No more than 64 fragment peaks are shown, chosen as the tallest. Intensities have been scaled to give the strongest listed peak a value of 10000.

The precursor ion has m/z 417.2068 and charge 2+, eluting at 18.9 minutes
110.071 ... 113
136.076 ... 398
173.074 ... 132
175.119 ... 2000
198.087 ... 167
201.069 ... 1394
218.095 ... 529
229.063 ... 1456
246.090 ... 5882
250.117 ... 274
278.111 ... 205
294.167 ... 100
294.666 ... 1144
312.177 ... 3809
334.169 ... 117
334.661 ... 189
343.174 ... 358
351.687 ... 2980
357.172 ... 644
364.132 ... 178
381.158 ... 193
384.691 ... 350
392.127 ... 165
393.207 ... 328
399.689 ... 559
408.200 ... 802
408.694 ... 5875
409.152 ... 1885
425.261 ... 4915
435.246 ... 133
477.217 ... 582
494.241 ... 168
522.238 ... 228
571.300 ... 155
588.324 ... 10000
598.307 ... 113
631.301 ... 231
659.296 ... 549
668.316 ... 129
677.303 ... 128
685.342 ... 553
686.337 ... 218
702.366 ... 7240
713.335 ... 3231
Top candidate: MNYIHR (confident)
Mass error: -2.8 ppm
Explained intensity: 86%
Residues whose order the peaks leave open: none
Fragment matches: 110.07 = imm. H; 136.08 = imm. Y; 175.12 = y1; 218.10 = a2; 229.06 = b2-NH3; 246.09 = b2; 250.12 = int. NY-CO; 278.11 = int. NY; 294.17 = y2-H2O; 294.67 = y4 2+; 312.18 = y2; 343.17 = y5-NH3 2+; 351.69 = y5 2+; 381.16 = a3; 392.13 = b3-NH3; 408.20 = prec-H2O 2+; 408.69 = prec-NH3 2+; 409.15 = b3; 425.26 = y3; 494.24 = a4; 522.24 = b4; 571.30 = y4-NH3; 588.32 = y4; 631.30 = a5; 659.30 = b5; 685.34 = y5-NH3; 702.37 = y5

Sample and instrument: Conditions of this sample: run type: standard. Acquired with HCD fragmentation. Sample: chemically synthesised peptides.